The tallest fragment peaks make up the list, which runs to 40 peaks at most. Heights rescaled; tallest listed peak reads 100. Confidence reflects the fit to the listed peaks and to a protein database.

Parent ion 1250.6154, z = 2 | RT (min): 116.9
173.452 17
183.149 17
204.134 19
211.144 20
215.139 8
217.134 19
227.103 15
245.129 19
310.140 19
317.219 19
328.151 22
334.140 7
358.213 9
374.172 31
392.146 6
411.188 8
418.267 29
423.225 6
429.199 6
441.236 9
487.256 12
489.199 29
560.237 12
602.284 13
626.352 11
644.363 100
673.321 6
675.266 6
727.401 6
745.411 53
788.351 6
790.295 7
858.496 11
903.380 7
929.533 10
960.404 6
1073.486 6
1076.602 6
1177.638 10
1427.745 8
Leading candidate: LPFEDAN[Deamidated]DGISYTFAITPETLGK
How sure: very strong
Elemental formula: C114H170N24O39
Matched intensity: 91%
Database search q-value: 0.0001
Taxon: Fusobacterium nucleatum
Measured neutral mass: 2499.216 Da
Annotated peaks:
183.149  a2
204.134  y2
211.144  b2
215.139  int. IT
217.134  int. PF-CO
227.103  int. PE
245.129  int. PF
310.140  int. TPE-H2O
317.219  y3
328.151  int. TPE
358.213  b3
374.172  int. PFE
392.146  int. FED
418.267  y4
429.199  int. TPET
441.236  int. ITPE
487.256  b4
489.199  int. PFED
560.237  int. PFEDA
602.284  b5
626.352  y6-H2O
644.363  y6
673.321  b6
675.266  int. PFEDAN[Deamidated]
727.401  y7-H2O
745.411  y7
788.351  b7
858.496  y8
903.380  b8
929.533  y9
960.404  b9
1073.486  b10
1076.602  y10
1427.745  y13

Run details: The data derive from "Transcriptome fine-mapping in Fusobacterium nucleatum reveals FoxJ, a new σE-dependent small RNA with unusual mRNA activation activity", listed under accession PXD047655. Organism: Fusobacterium nucleatum subsp. nucleatum ATCC 23726. Sample details: strain: ATCC 23726; material: cells; genome: NZ_CP028109.1. Peptides were produced with trypsin as the protease. Instrument: Orbitrap Fusion (fragmentation by HCD).